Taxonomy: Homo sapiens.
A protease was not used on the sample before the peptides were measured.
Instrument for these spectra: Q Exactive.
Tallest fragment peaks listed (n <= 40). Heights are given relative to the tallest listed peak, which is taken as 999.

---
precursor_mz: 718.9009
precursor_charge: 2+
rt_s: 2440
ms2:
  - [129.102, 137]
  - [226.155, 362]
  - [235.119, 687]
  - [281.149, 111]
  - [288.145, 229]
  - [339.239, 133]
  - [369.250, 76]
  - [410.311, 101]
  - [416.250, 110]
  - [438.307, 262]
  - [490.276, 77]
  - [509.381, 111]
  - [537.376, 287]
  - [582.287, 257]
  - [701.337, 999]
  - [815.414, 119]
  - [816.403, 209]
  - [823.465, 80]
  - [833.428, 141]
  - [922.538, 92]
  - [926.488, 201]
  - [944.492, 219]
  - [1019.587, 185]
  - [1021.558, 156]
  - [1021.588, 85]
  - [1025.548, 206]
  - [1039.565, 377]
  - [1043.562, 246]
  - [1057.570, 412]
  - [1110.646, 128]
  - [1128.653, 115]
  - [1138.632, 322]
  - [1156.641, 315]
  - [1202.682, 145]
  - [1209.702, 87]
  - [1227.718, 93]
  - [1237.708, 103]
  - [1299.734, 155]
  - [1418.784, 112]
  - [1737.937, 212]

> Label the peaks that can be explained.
{"226.155": "int(PK)", "235.119": "b2", "281.149": "y2", "288.145": "b3-H2O", "339.239": "int(PKI)", "438.307": "int(PKIV)", "490.276": "b5", "537.376": "int(PKIVV)", "582.287": "int(PAAIND)", "701.337": "b7-H2O", "816.403": "b8", "926.488": "b9-H2O", "944.492": "b9", "1039.565": "b10-H2O", "1043.562": "y9-NH3", "1057.570": "b10", "1128.653": "a11", "1138.632": "b11-H2O", "1156.641": "b11", "1202.682": "y11", "1237.708": "b12-H2O", "1299.734": "y12"}

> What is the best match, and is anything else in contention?
HPAAINDPKIVVY
Match confidence: 99%
Next best: -

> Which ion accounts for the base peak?
m/z: 701.337 | Ion: b7-H2O | Description: the first 7 residues (HPAAIND), charge 1+ after loss of water

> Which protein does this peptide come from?
WD repeat-containing protein WRAP73 (WRAP73, Q9P2S5), residues 263 to 275.